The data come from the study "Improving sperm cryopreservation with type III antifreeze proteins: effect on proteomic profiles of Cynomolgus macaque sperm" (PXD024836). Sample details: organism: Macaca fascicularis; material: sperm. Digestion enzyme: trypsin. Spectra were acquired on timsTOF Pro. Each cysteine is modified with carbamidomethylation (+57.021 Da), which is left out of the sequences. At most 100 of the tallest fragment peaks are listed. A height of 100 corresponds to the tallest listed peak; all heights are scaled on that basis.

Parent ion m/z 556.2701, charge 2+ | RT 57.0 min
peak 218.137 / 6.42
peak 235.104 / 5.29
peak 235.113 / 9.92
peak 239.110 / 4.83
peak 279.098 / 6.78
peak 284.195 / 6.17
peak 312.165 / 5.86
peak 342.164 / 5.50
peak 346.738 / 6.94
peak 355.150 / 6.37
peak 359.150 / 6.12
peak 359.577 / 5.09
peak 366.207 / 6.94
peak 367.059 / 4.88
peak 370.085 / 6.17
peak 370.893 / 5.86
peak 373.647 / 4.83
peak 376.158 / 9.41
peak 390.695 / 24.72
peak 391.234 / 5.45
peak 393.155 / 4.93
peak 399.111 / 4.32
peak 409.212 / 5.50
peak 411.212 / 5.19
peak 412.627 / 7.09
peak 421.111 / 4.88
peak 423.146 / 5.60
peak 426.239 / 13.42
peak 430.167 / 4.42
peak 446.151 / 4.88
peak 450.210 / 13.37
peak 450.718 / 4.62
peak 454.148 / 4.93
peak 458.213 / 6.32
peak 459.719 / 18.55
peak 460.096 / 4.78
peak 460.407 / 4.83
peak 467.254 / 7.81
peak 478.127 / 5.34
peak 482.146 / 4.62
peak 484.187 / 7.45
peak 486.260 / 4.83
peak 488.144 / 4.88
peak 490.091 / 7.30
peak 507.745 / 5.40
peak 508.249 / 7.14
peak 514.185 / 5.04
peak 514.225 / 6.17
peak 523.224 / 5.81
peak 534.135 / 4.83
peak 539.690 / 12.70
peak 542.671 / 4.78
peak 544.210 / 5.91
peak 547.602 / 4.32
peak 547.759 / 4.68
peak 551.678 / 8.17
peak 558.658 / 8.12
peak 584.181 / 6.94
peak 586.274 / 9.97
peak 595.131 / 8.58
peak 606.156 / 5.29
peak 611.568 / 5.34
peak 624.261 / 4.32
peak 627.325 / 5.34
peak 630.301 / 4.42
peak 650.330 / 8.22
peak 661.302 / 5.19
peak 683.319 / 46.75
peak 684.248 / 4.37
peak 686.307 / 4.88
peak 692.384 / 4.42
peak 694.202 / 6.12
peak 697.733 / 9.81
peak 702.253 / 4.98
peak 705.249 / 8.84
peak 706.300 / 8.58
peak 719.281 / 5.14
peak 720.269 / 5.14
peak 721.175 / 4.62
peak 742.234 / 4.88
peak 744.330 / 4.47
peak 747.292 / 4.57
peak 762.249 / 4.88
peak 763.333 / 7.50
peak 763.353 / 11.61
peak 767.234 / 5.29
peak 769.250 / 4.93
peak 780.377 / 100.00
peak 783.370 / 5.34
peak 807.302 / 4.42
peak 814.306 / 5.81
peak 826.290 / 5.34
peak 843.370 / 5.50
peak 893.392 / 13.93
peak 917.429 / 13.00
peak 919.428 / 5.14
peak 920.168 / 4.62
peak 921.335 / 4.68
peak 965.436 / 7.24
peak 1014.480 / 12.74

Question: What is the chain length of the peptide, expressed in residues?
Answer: 10 amino acid residues.

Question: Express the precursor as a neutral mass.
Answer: Mass (neutral) 1110.526 Da, computed as (m/z − 1.00728) × 2.

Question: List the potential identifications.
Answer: PPHPPCPPGR [0.99]

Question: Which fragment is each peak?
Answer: 312.17 is y(3)-NH3, 342.16 is y(6)^2, 390.70 is y(7)^2, 409.21 is y(4)-NH3, 411.21 is b(4)-H2O, 426.24 is y(4), 450.72 is y(8)-NH3^2, 507.75 is y(9)^2, 547.76 is precursor-NH3^2, 586.27 is y(5), 683.32 is y(6), 686.31 is b(6), 763.35 is y(7)-NH3, 780.38 is y(7), 783.37 is b(7), 917.43 is y(8), 919.43 is b(9)-H2O, 1014.48 is y(9)

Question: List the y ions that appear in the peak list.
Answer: y4, y5, y6, y7, y8 and y9.